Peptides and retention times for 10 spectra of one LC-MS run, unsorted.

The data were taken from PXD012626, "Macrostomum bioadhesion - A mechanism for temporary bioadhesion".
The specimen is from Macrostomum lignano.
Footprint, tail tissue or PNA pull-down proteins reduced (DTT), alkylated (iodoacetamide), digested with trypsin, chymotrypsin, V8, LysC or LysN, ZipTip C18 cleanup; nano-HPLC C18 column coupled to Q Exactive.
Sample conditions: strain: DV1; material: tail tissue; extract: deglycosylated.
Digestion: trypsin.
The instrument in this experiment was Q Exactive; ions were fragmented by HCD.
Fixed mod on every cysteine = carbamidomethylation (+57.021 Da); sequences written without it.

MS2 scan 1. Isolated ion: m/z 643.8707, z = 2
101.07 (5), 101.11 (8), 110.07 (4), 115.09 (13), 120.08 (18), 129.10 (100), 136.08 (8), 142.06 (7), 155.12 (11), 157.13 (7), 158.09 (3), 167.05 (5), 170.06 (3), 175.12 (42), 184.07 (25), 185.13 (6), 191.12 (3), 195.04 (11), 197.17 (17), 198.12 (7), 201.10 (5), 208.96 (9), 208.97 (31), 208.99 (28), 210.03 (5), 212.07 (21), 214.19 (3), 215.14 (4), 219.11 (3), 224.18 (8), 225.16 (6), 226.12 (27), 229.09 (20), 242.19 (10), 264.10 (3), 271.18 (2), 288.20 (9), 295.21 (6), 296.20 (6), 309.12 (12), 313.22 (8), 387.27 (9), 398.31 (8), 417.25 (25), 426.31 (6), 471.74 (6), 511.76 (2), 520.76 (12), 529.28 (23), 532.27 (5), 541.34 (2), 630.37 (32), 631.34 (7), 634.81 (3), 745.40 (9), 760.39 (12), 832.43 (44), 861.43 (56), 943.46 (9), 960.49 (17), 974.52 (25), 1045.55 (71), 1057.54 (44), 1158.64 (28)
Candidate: KLAITEVDLER, 95%
Interpreted peaks: a1+ at 101.11; y1-NH3+ at 158.09; y1+ at 175.12; a2+ at 214.19; b2-H2O+ at 224.18; b2-NH3+ at 225.16; b2+ at 242.19; b3-H2O+ at 295.21; b3-NH3+ at 296.20; b3+ at 313.22; a4+ at 398.31; y3+ at 417.25; b4+ at 426.31; y4+ at 532.27; y5+ at 631.34; y6+ at 760.39; y7+ at 861.43; y8+ at 974.52; y9+ at 1045.55; y10+ at 1158.64
Recorded at 36.5 min

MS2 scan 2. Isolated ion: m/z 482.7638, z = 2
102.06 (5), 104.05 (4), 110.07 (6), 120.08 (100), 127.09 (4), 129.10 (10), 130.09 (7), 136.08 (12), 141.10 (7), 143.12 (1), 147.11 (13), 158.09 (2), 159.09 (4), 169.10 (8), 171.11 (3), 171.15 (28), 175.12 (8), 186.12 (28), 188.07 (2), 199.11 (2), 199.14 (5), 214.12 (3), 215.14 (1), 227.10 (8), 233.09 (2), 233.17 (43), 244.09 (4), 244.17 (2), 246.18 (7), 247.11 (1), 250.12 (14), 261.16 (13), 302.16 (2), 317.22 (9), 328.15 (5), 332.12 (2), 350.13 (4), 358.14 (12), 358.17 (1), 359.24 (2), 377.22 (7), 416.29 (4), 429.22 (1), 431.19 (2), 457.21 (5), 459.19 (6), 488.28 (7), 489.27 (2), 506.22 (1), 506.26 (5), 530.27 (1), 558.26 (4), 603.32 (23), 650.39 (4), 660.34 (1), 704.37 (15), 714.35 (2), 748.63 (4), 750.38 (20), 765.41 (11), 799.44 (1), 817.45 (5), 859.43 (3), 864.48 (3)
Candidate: FLTPEMVK, 99%
Interpreted peaks: E immonium at 102.06; M immonium at 104.05; F immonium at 120.08; y1-H2O+ at 129.10; y1-NH3+ at 130.09; y1+ at 147.11; int(TP-CO) at 171.11; int(TP) at 199.11; int(LT) at 215.14; int(PE) at 227.10; a2+ at 233.17; y2+ at 246.18; b2+ at 261.16; y5++ at 302.16; int(TPE) at 328.15; int(PEM) at 358.14; y3+ at 377.22; int(PEMV) at 457.21; int(TPEM) at 459.19; y4+ at 506.26; y5+ at 603.32; y6+ at 704.37; y7-H2O+ at 799.44; y7+ at 817.45
Recorded at 38.0 min

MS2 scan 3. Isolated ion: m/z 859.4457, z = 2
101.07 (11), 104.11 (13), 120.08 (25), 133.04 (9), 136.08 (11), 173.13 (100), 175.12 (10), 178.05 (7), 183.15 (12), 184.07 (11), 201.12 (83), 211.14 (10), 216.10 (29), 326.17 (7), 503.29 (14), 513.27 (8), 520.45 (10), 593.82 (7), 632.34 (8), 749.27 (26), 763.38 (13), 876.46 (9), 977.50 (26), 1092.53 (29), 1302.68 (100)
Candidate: SLSQPLDTLMESIQR, 99%
Interpreted peaks: Q immonium at 101.07; a2+ at 173.13; y1+ at 175.12; int(PL-CO) at 183.15; b2+ at 201.12; int(PL) at 211.14; int(SQ) at 216.10; int(PLD) at 326.17; y4+ at 503.29; b5+ at 513.27; y5+ at 632.34; y6+ at 763.38; y7+ at 876.46; y8+ at 977.50; y9+ at 1092.53; y11+ at 1302.68
Recorded at 58.6 min

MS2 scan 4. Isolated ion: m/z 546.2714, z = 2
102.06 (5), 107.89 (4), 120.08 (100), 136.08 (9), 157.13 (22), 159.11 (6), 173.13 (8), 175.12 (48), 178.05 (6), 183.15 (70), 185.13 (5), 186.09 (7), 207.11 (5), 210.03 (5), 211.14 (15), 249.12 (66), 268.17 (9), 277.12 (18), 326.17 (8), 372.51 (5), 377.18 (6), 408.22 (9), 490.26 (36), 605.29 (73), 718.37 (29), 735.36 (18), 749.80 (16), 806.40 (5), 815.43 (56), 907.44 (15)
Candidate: FEPIDISDR, 99%
Interpreted peaks: E immonium at 102.06; F immonium at 120.08; y1+ at 175.12; int(PI-CO) at 183.15; int(PI) at 211.14; a2+ at 249.12; b2+ at 277.12; int(PID) at 326.17; y3+ at 377.18; y7++ at 408.22; y4+ at 490.26; y5+ at 605.29; y6+ at 718.37; y7+ at 815.43
Recorded at 38.5 min

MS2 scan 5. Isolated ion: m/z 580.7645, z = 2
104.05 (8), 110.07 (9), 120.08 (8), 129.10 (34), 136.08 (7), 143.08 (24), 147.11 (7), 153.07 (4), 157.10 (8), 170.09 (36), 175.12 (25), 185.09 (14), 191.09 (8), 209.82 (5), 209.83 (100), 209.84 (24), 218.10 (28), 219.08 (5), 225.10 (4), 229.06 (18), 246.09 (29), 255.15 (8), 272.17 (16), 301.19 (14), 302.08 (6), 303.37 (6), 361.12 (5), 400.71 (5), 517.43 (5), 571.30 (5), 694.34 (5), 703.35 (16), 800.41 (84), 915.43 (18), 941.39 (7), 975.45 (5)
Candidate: NMDPSMVNPR, 99%
Interpreted peaks: M immonium at 104.05; int(PS-CO) at 157.10; y1+ at 175.12; int(PS) at 185.09; int(SM-CO) at 191.09; a2+ at 218.10; int(SM) at 219.08; b2-NH3+ at 229.06; b2+ at 246.09; y2-NH3+ at 255.15; y2+ at 272.17; b3+ at 361.12; y7++ at 400.71; y6+ at 703.35; y7+ at 800.41; y8+ at 915.43
Recorded at 28.6 min

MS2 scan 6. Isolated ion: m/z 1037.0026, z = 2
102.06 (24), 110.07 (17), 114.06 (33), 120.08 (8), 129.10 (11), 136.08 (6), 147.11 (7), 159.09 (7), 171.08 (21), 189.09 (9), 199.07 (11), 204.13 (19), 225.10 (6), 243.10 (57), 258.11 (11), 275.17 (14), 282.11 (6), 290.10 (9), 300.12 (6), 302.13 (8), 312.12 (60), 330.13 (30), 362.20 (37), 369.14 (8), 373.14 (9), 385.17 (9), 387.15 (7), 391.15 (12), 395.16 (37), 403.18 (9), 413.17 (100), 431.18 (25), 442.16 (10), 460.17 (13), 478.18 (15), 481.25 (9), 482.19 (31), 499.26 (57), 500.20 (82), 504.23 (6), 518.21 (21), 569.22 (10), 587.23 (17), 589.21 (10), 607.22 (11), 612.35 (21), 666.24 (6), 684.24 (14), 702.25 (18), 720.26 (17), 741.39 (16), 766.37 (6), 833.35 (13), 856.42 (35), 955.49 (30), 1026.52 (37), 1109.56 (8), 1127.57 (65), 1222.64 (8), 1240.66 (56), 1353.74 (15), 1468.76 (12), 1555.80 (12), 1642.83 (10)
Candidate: (+42.01)-AESTSSDILTAVDELHSAGK, 99%
Interpreted peaks: E immonium at 102.06; H immonium at 110.07; b1+ at 114.06; y1-H2O+ at 129.10; y1+ at 147.11; int(ST-H2O) at 171.08; int(ST) at 189.09; y2+ at 204.13; int(HS) at 225.10; b2+ at 243.10; y3+ at 275.17; int(SSD) at 290.10; a3+ at 302.13; b3-H2O+ at 312.12; b3+ at 330.13; y4+ at 362.20; int(TSSD) at 391.15; a4+ at 403.18; b4-H2O+ at 413.17; b4+ at 431.18; y5-H2O+ at 481.25; y5+ at 499.26; b5-H2O+ at 500.20; b5+ at 518.21; b6-H2O+ at 587.23; y6+ at 612.35; b7-H2O+ at 702.25; b7+ at 720.26; y7+ at 741.39; b8+ at 833.35; y8+ at 856.42; y9+ at 955.49; y10+ at 1026.52; y11-H2O+ at 1109.56; y11+ at 1127.57; y12-H2O+ at 1222.64; y12+ at 1240.66; y13+ at 1353.74; y14+ at 1468.76; y15+ at 1555.80; y16+ at 1642.83
Recorded at 54.6 min

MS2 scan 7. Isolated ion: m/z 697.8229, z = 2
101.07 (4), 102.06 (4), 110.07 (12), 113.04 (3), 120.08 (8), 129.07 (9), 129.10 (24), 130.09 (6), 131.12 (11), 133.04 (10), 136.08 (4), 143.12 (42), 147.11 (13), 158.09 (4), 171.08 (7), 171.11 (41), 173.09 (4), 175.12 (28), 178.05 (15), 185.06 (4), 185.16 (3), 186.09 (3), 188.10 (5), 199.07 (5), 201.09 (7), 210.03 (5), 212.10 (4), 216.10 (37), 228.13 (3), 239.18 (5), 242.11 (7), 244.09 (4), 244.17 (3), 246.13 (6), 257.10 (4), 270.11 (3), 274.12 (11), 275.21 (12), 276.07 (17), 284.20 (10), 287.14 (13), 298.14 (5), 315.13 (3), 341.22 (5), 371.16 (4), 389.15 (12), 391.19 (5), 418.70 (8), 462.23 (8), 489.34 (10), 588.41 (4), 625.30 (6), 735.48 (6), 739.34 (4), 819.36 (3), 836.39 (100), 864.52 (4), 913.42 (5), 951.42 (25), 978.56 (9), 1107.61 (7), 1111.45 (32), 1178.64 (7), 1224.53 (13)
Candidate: AVICDPNYATDR, 99%
Interpreted peaks: C(cam) immonium at 133.04; Y immonium at 136.08; a2+ at 143.12; y1-NH3+ at 158.09; b2+ at 171.11; int(AT) at 173.09; y1+ at 175.12; int(PN) at 212.10; int(IC-CO) at 246.13; int(IC) at 274.12; int(CD) at 276.07; b3+ at 284.20; int(ICD) at 389.15; y3+ at 391.19; y7++ at 418.70; y4+ at 462.23; y5+ at 625.30; y6+ at 739.34; y7-NH3+ at 819.36; y7+ at 836.39; y8+ at 951.42; y9+ at 1111.45; y10+ at 1224.53
Recorded at 28.8 min

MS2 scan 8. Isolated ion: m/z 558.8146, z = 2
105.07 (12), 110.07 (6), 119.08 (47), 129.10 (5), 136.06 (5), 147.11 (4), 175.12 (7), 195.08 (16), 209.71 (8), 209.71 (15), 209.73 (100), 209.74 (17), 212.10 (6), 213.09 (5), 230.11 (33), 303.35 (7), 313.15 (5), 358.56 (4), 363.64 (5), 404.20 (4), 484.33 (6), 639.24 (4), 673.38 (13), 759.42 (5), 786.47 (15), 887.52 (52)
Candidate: TQTIIRPCK, 99%
Interpreted peaks: y1-H2O+ at 129.10; y1+ at 147.11; b2-H2O+ at 212.10; b2-NH3+ at 213.09; b2+ at 230.11; b3-H2O+ at 313.15; y3+ at 404.20; int(TIIR) at 484.33; y5+ at 673.38; y6+ at 786.47; y7+ at 887.52
Recorded at 21.2 min

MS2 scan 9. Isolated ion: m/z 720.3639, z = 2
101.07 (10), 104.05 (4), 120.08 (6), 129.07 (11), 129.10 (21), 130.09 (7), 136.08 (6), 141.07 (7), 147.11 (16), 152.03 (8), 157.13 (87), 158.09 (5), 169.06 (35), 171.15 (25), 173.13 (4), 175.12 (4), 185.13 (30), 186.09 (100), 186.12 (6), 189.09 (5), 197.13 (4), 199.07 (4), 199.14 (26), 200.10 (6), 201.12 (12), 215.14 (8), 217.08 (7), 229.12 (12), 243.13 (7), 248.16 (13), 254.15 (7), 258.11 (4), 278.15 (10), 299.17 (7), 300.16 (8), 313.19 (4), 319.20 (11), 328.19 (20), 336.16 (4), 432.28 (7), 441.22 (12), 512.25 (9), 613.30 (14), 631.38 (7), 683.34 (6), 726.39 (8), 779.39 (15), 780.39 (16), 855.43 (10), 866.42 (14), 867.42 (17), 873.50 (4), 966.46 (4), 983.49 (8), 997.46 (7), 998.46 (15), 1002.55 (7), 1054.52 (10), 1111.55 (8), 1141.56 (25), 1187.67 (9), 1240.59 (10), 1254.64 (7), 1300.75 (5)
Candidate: GQISAQELTAYMK, 99%
Interpreted peaks: Q immonium at 101.07; M immonium at 104.05; y1-H2O+ at 129.10; y1-NH3+ at 130.09; Y immonium at 136.08; y1+ at 147.11; a2+ at 158.09; b2-NH3+ at 169.06; b2+ at 186.09; y2+ at 278.15; b3+ at 299.17; int(TAY) at 336.16; y3+ at 441.22; y4+ at 512.25; y5+ at 613.30; y12-NH3++ at 683.34; y6+ at 726.39; y7+ at 855.43; y8-NH3+ at 966.46; y8+ at 983.49; y9+ at 1054.52; y10+ at 1141.56; y11+ at 1254.64
Recorded at 44.5 min

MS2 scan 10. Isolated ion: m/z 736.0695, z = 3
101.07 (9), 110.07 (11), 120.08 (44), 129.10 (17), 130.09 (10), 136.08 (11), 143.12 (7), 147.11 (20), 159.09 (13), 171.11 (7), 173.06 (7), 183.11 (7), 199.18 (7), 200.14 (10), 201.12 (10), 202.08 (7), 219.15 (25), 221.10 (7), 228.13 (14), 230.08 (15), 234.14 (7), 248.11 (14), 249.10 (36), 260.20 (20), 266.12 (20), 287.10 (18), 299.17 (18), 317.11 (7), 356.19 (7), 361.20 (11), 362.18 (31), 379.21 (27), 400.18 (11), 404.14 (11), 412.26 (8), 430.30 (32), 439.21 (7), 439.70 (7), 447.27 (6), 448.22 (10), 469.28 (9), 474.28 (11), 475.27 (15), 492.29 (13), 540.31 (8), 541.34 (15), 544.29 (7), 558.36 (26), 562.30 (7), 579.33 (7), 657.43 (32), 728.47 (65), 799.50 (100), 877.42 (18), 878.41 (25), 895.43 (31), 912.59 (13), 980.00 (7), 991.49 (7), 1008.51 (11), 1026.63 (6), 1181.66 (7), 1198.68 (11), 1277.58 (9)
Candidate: QHLLSSNDLGDNLAAVQGLLK, 99%
Interpreted peaks: a1+ at 101.07; H immonium at 110.07; y1-H2O+ at 129.10; y1-NH3+ at 130.09; int(LG-CO) at 143.12; y1+ at 147.11; int(LG) at 171.11; int(GD) at 173.06; int(LS-H2O) at 183.11; int(NL-CO) at 200.14; int(LS) at 201.12; int(SN) at 202.08; int(NL) at 228.13; int(ND) at 230.08; b2-H2O+ at 248.11; b2-NH3+ at 249.10; y2+ at 260.20; b2+ at 266.12; int(GDN) at 287.10; int(NLA) at 299.17; int(SND) at 317.11; int(AVQG) at 356.19; b3-H2O+ at 361.20; b3-NH3+ at 362.18; b3+ at 379.21; int(NDLG) at 400.18; int(SSND) at 404.14; int(QGLL) at 412.26; y4+ at 430.30; b8-H2O++ at 439.21; b8-NH3++ at 439.70; b8++ at 448.22; b4-H2O+ at 474.28; b4-NH3+ at 475.27; b4+ at 492.29; y5-NH3+ at 541.34; y5+ at 558.36; b5-NH3+ at 562.30; b5+ at 579.33; y6+ at 657.43; y7+ at 728.47; y8+ at 799.50; b8-H2O+ at 877.42; b8-NH3+ at 878.41; b8+ at 895.43; y9+ at 912.59; b9-NH3+ at 991.49; b9+ at 1008.51; y10+ at 1026.63; y12-NH3+ at 1181.66; y12+ at 1198.68; b12-NH3+ at 1277.58
Recorded at 54.2 min